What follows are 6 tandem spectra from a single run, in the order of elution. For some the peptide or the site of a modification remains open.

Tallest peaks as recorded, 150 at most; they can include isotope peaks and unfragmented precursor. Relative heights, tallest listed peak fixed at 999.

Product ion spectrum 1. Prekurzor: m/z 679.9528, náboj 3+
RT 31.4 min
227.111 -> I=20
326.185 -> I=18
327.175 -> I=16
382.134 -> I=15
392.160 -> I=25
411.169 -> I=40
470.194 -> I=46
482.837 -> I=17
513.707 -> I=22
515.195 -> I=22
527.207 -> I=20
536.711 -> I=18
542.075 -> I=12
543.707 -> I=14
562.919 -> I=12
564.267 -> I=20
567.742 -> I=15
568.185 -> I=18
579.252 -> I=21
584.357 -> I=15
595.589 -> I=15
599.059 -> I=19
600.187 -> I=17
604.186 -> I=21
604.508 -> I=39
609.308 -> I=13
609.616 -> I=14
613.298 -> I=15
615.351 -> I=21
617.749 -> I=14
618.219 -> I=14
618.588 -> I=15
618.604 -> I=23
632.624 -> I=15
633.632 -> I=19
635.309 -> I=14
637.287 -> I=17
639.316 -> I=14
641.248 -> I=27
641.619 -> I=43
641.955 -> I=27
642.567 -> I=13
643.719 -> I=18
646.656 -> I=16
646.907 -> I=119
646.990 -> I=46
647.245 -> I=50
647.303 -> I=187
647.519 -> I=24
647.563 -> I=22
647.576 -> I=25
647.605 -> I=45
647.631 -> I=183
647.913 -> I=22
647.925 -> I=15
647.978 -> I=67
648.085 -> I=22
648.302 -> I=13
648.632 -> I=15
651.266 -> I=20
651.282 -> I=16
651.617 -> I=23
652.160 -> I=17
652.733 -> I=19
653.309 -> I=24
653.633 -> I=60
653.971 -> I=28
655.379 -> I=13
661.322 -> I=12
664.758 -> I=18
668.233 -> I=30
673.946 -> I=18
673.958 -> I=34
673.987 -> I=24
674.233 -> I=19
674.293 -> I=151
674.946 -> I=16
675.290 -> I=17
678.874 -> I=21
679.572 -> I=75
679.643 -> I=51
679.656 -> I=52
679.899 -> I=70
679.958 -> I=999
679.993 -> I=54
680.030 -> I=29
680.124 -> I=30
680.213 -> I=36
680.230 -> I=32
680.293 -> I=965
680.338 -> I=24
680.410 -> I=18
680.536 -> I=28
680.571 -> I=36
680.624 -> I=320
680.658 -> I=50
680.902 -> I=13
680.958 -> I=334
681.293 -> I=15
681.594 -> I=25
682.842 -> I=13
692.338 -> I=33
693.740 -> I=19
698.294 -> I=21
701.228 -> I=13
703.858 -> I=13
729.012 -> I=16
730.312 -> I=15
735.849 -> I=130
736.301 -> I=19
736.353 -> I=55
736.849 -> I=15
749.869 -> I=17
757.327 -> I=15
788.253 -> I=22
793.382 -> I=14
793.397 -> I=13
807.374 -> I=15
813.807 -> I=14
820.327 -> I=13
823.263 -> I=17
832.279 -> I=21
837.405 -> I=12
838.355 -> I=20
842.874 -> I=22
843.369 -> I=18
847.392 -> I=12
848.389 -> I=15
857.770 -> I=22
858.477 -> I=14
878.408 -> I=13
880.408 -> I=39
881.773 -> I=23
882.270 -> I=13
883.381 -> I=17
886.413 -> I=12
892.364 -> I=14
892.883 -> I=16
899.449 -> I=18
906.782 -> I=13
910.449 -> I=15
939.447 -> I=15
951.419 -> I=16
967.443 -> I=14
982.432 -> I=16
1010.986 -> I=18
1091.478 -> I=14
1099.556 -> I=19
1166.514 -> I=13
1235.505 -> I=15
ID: DRES(+79.97)PRSYSSTLTDMGR (prob. 98%)
Mass error: -12.6 ppm | Share of listed intensity explained: 30% | Source protein: Sorbin and SH3 domain-containing protein 2 (SORBS2, O94875) | Location: 835-851 | Taxon: Homo sapiens | Order taken from the database: R2-S4, P5-R6, S7-Y8, T13-D14, M15-R17
What each peak is: b6 2+ = 411.169, b4-H3PO4 = 470.194, b8-H2O 2+ = 527.207, b4 = 568.185, y5 = 579.252, y16 3+ = 641.619, y16 3+ iso1 = 641.955, p-H3PO4 3+ = 647.303, b11-H2O 2+ = 664.758, p-H2O 3+ = 673.958, p-NH3 3+ = 674.293, p 3+ = 679.958, y6 = 692.338, b12 2+ = 730.312, y13 2+ = 735.849, y13 2+ iso1 = 736.353, y13 2+ iso2 = 736.849, y7 = 793.382, b14 2+ = 838.355, y8 = 880.408, b16-H3PO4 2+ = 883.381, y9 = 967.443

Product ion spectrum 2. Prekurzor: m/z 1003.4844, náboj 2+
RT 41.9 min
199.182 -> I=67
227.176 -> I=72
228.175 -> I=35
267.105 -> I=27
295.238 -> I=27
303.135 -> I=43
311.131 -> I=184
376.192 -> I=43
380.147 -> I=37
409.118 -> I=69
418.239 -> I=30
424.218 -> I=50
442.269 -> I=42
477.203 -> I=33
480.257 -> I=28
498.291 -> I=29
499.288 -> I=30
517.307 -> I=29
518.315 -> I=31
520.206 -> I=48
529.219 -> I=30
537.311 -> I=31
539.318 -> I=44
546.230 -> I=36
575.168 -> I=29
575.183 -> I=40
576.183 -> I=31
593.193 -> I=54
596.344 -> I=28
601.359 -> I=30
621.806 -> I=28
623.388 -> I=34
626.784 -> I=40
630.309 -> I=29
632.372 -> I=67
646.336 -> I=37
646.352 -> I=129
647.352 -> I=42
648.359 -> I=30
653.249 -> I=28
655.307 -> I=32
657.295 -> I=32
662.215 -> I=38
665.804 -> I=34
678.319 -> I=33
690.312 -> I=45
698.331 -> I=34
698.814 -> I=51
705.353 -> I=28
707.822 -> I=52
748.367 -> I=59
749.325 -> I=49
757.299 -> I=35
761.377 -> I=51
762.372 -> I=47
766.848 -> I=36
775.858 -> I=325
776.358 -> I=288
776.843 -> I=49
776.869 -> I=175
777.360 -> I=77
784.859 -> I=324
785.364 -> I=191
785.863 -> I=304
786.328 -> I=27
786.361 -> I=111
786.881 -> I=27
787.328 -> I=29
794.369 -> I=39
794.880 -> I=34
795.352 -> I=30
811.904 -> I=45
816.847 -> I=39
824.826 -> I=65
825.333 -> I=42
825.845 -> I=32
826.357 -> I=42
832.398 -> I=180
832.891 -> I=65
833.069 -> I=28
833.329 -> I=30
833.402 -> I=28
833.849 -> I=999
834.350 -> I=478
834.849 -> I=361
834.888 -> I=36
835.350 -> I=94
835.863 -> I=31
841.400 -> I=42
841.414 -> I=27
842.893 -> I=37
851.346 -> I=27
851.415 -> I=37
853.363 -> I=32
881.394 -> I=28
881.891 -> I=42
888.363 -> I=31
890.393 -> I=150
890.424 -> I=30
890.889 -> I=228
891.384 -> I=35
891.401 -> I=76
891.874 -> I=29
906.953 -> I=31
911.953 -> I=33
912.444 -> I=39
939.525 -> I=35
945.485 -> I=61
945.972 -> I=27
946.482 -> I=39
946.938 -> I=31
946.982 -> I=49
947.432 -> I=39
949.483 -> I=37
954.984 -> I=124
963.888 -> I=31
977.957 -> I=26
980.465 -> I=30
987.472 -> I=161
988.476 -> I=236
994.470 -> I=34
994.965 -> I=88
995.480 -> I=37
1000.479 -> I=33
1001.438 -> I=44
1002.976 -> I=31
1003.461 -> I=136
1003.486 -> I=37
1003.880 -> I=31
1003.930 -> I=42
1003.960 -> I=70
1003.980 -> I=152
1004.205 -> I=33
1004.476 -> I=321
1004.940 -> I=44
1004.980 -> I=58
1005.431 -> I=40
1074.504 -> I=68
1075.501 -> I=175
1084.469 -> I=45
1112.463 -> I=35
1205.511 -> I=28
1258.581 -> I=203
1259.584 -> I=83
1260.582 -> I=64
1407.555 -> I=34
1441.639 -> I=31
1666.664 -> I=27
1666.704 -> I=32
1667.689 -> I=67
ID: LLLPGSS(+79.97)PSSPEDEVKDR (prob. 85%); or LLLPGS(+79.97)SPSSPEDEVKDR (prob. 10%)
Mass error: +6.8 ppm | Share of listed intensity explained: 45% | Source protein: Protein furry homolog (FRY, Q5TBA9) | Location: 1374-1391 | Taxon: Homo sapiens | Order taken from the database: P4-S7, P8-S9, K16-R18
What each peak is for the leading candidate: a2 = 199.182, b2 = 227.176, y3 = 418.239, y4-H2O = 499.288, y4 = 517.307, internal PGSS(+79.97)PS = 593.193, y5 = 646.352, y5 iso1 = 647.352, y5 iso2 = 648.359, internal PEDEVK = 698.331, y13-H3PO4 2+ = 707.822, b7 = 748.367, y6 = 761.377, y15-H3PO4 2+ = 784.859, y15-H3PO4 2+ iso1 = 785.364, y15-H3PO4 2+ iso2 = 785.863, y15-H3PO4 2+ iso3 = 786.361, y15 2+ = 833.849, y15 2+ iso1 = 834.350, y15 2+ iso2 = 834.849, y15 2+ iso3 = 835.350, y16-H3PO4 2+ = 841.400, y16-H2O 2+ = 881.394, y16-NH3 2+ = 881.891, y16 2+ = 890.393, y7 = 890.424, y16 2+ iso1 = 890.889, y16 2+ iso2 = 891.384, y17 2+ = 946.938, y17 2+ iso1 = 947.432, y8 = 987.472, p-H2O 2+ = 994.470, p-NH3 2+ = 994.965, y9 = 1074.504, y11 = 1258.581, y11 iso1 = 1259.584, y11 iso2 = 1260.582, y12-H2O = 1407.555, y15 = 1666.704

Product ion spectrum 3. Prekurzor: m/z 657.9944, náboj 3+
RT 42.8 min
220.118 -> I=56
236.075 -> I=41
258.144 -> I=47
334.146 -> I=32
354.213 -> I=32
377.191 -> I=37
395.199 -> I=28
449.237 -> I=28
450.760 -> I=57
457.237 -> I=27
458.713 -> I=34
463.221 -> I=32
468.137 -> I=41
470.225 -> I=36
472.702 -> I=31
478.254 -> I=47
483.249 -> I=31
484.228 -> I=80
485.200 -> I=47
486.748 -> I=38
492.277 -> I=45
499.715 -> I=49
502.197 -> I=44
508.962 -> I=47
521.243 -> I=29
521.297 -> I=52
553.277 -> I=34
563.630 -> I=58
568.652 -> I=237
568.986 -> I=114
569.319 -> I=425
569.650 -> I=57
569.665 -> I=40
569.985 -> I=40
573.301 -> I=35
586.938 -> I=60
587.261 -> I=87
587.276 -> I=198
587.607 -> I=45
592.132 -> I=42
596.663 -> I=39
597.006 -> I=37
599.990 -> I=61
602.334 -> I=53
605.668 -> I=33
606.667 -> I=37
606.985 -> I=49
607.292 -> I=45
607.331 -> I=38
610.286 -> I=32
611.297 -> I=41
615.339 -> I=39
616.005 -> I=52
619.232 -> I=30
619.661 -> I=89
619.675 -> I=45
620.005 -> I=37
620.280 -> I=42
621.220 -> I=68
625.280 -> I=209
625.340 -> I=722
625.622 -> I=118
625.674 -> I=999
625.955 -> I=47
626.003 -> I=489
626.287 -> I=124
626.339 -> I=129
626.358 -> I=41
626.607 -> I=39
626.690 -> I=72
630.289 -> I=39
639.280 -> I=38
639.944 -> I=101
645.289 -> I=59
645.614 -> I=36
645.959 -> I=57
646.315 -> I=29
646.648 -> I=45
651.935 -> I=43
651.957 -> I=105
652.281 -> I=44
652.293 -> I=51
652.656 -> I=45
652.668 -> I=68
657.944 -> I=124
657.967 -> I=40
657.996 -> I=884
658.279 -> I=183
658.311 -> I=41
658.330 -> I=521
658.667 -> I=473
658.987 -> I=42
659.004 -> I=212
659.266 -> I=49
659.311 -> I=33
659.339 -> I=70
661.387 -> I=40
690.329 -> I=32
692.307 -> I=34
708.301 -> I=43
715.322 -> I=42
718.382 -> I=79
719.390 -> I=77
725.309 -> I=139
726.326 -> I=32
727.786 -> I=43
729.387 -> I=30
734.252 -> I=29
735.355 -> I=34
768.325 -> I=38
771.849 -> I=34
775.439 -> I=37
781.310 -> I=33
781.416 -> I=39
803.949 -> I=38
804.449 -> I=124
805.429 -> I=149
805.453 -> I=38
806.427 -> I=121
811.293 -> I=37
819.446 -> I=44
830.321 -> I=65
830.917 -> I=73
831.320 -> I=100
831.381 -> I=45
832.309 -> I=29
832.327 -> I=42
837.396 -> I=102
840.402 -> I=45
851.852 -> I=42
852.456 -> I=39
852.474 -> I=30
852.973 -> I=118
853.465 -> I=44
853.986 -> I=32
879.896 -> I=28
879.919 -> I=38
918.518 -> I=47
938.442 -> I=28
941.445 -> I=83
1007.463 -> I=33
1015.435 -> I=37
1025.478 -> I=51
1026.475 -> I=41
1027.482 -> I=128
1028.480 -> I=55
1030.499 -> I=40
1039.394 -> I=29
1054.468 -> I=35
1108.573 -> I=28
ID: S(+79.97)TPGLRPQHLSGLEMIR (prob. 55%); or ST(+79.97)PGLRPQHLSGLEMIR (prob. 45%)
Source protein: RNA 3'-terminal phosphate cyclase (RTCA, O00442) | Location: 44-60 | Taxon: Homo sapiens
What each peak is for the leading candidate: y8-H2O 2+ = 450.760, y15 3+ = 568.652, y15 3+ iso1 = 568.986, y16 3+ = 602.334, b12-H3PO4 2+ = 607.331, p-H3PO4 3+ = 625.340, p-H3PO4 3+ iso1 = 625.674, p-H3PO4 3+ iso2 = 626.003, p-H3PO4 3+ iso3 = 626.339, p 3+ = 657.996, p 3+ iso1 = 658.330, p 3+ iso2 = 658.667, p 3+ iso3 = 659.004, b6 = 692.307, y6 = 718.382, y13 2+ = 775.439, y14 2+ = 803.949, y7 = 805.429, y7 iso1 = 806.427, b8-H3PO4 = 819.446, y15 2+ = 852.456, y8 = 918.518, b9 = 1054.468

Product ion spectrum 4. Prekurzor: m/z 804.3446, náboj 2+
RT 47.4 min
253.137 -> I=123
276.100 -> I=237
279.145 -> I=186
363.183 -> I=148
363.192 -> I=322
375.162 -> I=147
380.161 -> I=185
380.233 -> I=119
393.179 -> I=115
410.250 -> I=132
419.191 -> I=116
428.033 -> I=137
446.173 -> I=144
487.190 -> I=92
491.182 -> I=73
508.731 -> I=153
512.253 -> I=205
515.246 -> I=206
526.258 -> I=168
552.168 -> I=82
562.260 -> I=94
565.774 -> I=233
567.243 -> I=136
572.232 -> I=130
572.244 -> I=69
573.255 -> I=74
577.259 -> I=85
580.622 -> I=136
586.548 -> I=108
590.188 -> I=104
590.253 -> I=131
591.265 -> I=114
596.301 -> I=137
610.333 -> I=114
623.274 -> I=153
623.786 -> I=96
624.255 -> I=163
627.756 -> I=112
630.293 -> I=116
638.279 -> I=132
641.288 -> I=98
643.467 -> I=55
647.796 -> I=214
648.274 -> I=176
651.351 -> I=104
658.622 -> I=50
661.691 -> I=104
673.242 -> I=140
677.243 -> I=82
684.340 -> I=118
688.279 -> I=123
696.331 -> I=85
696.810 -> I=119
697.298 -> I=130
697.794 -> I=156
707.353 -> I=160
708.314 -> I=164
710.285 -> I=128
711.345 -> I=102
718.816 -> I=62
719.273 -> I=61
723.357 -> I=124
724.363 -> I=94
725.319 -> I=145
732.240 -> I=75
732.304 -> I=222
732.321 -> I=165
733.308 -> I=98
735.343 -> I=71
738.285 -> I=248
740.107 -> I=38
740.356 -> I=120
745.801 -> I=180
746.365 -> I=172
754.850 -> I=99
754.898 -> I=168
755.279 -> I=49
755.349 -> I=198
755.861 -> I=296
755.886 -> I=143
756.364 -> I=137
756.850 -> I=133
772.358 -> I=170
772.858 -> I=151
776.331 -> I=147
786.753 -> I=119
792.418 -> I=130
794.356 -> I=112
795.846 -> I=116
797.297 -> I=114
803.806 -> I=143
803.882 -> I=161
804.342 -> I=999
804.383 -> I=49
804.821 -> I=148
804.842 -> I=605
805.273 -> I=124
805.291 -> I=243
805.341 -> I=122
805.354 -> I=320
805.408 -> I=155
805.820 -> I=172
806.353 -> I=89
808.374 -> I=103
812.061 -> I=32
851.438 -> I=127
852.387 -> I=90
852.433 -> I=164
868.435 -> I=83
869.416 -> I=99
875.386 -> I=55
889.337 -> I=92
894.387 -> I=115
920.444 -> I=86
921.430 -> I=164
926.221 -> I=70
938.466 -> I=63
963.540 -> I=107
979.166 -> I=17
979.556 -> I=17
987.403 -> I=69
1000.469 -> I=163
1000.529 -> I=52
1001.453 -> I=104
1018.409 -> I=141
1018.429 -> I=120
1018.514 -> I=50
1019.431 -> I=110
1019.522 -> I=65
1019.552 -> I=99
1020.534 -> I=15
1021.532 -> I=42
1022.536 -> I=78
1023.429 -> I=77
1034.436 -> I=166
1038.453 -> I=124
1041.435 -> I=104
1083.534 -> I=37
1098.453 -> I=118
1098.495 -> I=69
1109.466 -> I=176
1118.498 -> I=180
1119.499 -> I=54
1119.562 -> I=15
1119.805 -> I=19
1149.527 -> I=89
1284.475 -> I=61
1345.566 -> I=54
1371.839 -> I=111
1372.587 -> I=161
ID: GSAM(+15.99)QVS(+79.97)PLMFTDK (prob. 99%)
Mass error: -1.6 ppm | Share of listed intensity explained: 13% | Source protein: Lipopolysaccharide-responsive and beige-like anchor protein (LRBA, P50851) | Location: 2490-2503 | Taxon: Homo sapiens | Order taken from the database: G1-S2, Q5-V6, P8-L9, T12-K14
What each peak is: y3 = 363.192, b6-H2O = 572.244, b6 = 590.253, y10 2+ = 623.274, y5 = 641.288, y11-NH3 2+ = 688.279, y11 2+ = 696.810, y12 2+ = 732.321, p-H3PO4 2+ = 755.349, p-NH3 2+ = 795.846, y7 = 851.438, b9-H3PO4 = 869.416, y8-H3PO4 = 920.444, b10-H3PO4 = 1000.469, y8 = 1018.429, y8 iso1 = 1019.431, y9-H3PO4 = 1019.522, b10-CH4SO = 1034.436, b10 = 1098.453

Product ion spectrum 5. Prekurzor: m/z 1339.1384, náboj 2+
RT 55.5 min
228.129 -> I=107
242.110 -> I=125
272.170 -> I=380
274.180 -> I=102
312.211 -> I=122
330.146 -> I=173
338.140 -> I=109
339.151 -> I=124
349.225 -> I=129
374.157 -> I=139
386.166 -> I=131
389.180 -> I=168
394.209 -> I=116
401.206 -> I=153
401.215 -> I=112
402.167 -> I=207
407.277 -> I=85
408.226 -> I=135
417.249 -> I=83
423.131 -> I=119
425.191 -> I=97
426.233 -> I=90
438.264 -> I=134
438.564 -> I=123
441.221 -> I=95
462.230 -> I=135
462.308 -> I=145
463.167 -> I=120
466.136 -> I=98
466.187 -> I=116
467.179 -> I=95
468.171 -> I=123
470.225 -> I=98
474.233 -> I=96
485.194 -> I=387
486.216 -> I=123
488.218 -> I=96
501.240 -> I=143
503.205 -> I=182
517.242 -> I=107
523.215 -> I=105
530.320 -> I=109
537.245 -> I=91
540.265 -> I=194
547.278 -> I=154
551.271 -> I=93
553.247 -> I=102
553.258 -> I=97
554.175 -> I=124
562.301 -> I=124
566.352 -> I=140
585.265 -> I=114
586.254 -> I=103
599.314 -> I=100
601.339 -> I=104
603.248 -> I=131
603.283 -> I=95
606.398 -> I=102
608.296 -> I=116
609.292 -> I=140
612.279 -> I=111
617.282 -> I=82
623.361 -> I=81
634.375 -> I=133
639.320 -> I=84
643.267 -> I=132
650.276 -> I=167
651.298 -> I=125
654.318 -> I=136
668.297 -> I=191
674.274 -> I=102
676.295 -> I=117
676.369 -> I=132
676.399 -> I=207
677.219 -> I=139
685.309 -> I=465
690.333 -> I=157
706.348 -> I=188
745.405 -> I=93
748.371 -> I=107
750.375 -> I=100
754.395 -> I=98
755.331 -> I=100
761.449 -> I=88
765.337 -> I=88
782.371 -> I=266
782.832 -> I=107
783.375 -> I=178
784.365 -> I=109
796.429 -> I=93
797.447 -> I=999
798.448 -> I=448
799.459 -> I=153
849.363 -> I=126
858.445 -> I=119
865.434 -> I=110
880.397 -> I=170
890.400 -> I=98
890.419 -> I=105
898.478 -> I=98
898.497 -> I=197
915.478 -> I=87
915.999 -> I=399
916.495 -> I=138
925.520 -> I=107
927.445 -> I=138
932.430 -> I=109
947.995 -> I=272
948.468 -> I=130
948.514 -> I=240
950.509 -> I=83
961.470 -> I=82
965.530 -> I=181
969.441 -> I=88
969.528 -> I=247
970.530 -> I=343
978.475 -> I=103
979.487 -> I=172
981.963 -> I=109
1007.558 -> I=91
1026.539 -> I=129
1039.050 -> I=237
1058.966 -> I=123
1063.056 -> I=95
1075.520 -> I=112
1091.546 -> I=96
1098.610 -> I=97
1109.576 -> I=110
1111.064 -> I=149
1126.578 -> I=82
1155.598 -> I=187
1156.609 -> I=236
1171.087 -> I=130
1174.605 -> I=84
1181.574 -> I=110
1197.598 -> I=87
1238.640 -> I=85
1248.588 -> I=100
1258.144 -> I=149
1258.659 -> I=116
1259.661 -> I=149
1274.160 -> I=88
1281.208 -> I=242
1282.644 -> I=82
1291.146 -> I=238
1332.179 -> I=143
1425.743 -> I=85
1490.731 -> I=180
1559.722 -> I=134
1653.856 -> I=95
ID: TNSAEVT(+79.97)PPVLSVM(+15.99)GEATPVSIEPR (prob. 70%); or TNSAEVTPPVLS(+79.97)VM(+15.99)GEATPVSIEPR (prob. 15%)
Source protein: Mitotic deacetylase-associated SANT domain protein (MIDEAS, Q6PJG2) | Location: 698-722 | Taxon: Homo sapiens
What each peak is for the leading candidate: y2 = 272.170, y3 = 401.215, b5-H2O = 485.194, b5 = 503.205, y5 = 601.339, b7-H3PO4 = 685.309, b8-H3PO4 = 782.371, b8-H3PO4 iso1 = 783.375, y7 = 797.447, y7 iso1 = 798.448, y8 = 898.497, y18-CH4SO 2+ = 915.999, y18-CH4SO 2+ iso1 = 916.495, y18 2+ = 947.995, y9 = 969.528, b10-H3PO4 = 978.475, y20-H3PO4 2+ = 1039.050, y11 = 1155.598, y11 iso1 = 1156.609

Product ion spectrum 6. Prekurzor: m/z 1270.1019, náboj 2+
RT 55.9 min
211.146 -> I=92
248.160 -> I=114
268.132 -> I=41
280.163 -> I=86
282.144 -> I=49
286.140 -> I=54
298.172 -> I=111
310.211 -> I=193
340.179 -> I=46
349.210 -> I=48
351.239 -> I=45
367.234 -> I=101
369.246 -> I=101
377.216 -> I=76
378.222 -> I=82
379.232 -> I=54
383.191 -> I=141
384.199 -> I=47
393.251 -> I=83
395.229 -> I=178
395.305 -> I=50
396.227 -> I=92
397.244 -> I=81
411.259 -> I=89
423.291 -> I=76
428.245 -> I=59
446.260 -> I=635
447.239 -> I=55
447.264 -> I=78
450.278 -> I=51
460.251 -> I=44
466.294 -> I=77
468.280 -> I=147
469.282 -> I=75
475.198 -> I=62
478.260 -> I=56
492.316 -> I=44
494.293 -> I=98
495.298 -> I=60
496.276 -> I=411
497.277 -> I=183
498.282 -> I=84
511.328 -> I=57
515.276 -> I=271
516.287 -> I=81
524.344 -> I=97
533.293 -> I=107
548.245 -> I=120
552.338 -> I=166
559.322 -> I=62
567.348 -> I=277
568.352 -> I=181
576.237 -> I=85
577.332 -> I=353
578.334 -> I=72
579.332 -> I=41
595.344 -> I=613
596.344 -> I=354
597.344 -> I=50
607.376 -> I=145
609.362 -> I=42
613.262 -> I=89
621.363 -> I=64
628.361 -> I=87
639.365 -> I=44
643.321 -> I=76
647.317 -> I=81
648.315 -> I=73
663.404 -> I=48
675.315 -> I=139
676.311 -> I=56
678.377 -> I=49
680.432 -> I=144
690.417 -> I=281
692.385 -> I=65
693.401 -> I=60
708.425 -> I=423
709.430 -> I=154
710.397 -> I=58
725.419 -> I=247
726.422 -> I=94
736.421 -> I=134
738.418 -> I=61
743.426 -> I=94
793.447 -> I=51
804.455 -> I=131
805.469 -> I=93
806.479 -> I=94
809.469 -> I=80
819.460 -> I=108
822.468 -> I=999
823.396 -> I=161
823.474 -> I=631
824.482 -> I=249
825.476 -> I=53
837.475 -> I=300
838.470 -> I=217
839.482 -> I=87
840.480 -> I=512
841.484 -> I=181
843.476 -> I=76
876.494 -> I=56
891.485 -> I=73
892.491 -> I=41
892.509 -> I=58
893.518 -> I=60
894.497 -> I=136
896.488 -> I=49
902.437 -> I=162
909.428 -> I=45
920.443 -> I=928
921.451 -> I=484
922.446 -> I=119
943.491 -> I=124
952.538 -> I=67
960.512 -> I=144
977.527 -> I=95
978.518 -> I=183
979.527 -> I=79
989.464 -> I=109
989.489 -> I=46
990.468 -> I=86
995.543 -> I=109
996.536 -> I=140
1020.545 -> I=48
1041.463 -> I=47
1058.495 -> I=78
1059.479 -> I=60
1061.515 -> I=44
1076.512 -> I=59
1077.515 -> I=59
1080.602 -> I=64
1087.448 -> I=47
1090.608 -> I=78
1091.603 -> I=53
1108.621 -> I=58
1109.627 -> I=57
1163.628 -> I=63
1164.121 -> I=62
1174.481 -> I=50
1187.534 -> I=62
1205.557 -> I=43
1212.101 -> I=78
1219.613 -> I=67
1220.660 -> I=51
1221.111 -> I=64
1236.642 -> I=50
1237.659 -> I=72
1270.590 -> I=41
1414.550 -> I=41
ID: TPSPLVLEGTIEQSS(+79.97)PPLS(+79.97)PTTK (prob. 85%); or TPSPLVLEGTIEQS(+79.97)SPPLS(+79.97)PTTK (prob. 10%)
Mass error: -0.6 ppm | Share of listed intensity explained: 65% | Source protein: Lymphocyte-specific protein 1 (LSP1, P33241) | Location: 175-197 | Taxon: Homo sapiens | Order taken from the database: T1-S3, P17-L18, T22-K23
What each peak is for the leading candidate: internal PL = 211.146, y2 = 248.160, b3-H2O = 268.132, internal PSP = 282.144, b3 = 286.140, internal PLV = 310.211, y3 = 349.210, b4 = 383.191, internal PSPL = 395.229, internal SPLV = 397.244, y4-H2O = 428.245, y4 = 446.260, y4 iso1 = 447.264, a5 = 468.280, a5 iso1 = 469.282, internal S(+79.97)PPL = 475.198, b5-H2O = 478.260, internal PSPLV = 494.293, internal PSPLV iso1 = 495.298, b5 = 496.276, b5 iso1 = 497.277, b5 iso2 = 498.282, y5-H3PO4 = 515.276, internal PLVLE = 552.338, a6 = 567.348, a6 iso1 = 568.352, b6-H2O = 577.332, b6-H2O iso1 = 578.334, b6 = 595.344, b6 iso1 = 596.344, b6 iso2 = 597.344, internal PSPLVL = 607.376, internal PLVLEG = 609.362, y5 = 613.262, y6-H3PO4 = 628.361, a7 = 680.432, b7-H2O = 690.417, b7 = 708.425, b7 iso1 = 709.430, y7-H3PO4 = 725.419, y7-H3PO4 iso1 = 726.422, b8-H2O = 819.460, y8-H3PO4 = 822.468, y7 = 823.396, y8-H3PO4 iso1 = 823.474, y8-H3PO4 iso2 = 824.482, b8 = 837.475, b9-H2O = 876.494, b9 = 894.497, y8-H2O = 902.437, y8 = 920.443, y8 iso1 = 921.451, y8 iso2 = 922.446, b10-H2O = 977.527, y9-H3PO4 = 989.464, y9-H3PO4 iso1 = 990.468, b10 = 995.543, y10-H3PO4 = 1076.512, y10-H3PO4 iso1 = 1077.515, y9 = 1087.448, b11-H2O = 1090.608, b11-H2O iso1 = 1091.603, b11 = 1108.621, b11 iso1 = 1109.627, y10 = 1174.481, p-H3PO4 2+ = 1221.111, b12 = 1237.659, y12-NH3 = 1414.550

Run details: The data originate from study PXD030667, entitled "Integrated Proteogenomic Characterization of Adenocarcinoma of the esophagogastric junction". Biological source: Homo sapiens. Cleavage enzyme: trypsin. What were the spectra measured on? autoflex.